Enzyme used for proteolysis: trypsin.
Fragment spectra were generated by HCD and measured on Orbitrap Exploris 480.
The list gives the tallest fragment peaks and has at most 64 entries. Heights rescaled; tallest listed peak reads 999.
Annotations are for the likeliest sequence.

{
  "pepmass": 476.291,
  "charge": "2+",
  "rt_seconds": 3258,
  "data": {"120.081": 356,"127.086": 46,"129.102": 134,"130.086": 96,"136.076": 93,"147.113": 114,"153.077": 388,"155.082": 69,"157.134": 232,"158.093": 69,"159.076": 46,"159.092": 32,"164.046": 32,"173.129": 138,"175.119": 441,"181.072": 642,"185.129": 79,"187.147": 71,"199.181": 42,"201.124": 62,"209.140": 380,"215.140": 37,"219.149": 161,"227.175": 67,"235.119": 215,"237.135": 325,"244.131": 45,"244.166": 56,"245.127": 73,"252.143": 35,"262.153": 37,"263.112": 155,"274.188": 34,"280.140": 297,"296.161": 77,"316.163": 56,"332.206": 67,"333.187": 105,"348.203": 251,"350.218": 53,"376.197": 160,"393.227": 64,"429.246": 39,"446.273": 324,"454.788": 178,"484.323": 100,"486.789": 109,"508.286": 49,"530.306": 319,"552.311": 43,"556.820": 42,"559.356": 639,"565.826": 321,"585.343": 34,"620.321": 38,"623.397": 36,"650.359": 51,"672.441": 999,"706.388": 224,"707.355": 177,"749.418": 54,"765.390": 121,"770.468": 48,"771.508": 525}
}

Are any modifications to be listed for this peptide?
Yes. To report: carbamylation on the N-terminus.

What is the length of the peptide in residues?
Residue count: 8.

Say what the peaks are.
* 175.119 = y_1
* 262.153 = y_2
* 333.187 = y_3
* 446.273 = y_4
* 559.356 = y_5
* 672.441 = y_6
* 771.508 = y_7
* 181.072 = b_1
* 280.140 = b_2
* 393.227 = b_3
* 158.093 = y_1-NH3
* 245.127 = y_2-NH3
* 316.163 = y_3-NH3
* 429.246 = y_4-NH3
* 153.077 = a_1
* 252.143 = a_2
* 157.134 = internal-LA-CO
* 159.076 = internal-AS
* 185.129 = internal-LA
* 199.181 = internal-LI-CO
* 227.175 = internal-LI

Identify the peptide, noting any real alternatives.
[+43.0058]-HVLILASR
Estimated probability: 0.90

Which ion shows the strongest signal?
The peak at m/z 672.441 belongs to y_6, i.e. the last 6 residues (LILASR), charge 1+.

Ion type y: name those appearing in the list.
y1, y2, y3, y4, y5, y6 and y7.

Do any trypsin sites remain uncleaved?
None.